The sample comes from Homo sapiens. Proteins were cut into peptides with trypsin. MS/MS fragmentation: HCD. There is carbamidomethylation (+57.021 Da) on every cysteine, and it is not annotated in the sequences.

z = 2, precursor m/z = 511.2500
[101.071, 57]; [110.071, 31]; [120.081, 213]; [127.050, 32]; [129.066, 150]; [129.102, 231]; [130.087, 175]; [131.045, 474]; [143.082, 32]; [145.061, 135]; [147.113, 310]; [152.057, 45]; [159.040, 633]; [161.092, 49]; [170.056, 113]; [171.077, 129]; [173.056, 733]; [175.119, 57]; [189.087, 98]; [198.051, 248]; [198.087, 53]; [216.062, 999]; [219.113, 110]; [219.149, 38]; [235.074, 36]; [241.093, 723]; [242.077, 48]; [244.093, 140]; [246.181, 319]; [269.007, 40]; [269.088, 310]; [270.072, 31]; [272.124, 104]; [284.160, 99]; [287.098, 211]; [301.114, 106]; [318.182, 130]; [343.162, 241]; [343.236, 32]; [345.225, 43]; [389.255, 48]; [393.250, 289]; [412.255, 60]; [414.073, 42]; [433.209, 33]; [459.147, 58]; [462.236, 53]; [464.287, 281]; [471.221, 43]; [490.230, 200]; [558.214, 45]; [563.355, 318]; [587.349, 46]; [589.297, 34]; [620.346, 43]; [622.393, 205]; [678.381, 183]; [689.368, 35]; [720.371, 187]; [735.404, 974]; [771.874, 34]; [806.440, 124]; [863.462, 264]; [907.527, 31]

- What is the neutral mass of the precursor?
  The value is 1020.485 Da, the product of (m/z − 1.00728) and 2.

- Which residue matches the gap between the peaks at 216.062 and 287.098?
  Taking the difference yields 71.036, in agreement with alanine (A), residue mass 71.037.

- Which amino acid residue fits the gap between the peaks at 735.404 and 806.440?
  Observed difference: 71.036. Matching residue: alanine (A). Residue mass: 71.037.

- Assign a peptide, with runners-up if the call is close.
  [+43.0058]-DGAGDVAFVK
Confidence: very high, 99%
Competing matches: -

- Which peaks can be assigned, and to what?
  216.062  b2
735.404  y7
173.056  int. GD
159.040  b1
131.045  a1
246.181  y2
563.355  y5
269.088  b3-H2O
147.113  y1
393.250  y3
464.287  y4
863.462  y9
198.051  b2-H2O
343.162  int. AGDV
129.102  y1-H2O
120.081  imm(F)
287.098  b3
678.381  y6
130.087  y1-NH3
129.066  int. GA
244.093  int. AGD
145.061  int. GD-CO
318.182  int. VAF
806.440  y8
219.113  int. AF
301.114  int. GAGD
272.124  int. GDV
459.147  b5
101.071  int. GA-CO
558.214  b6
433.209  int. DVAF

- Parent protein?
  Serotransferrin (TF, P02787), residues 216 to 225.

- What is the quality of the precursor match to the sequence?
  The mass error is -2.1 ppm, as the calculated m/z is 511.2511.

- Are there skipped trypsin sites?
  Missed sites: 0.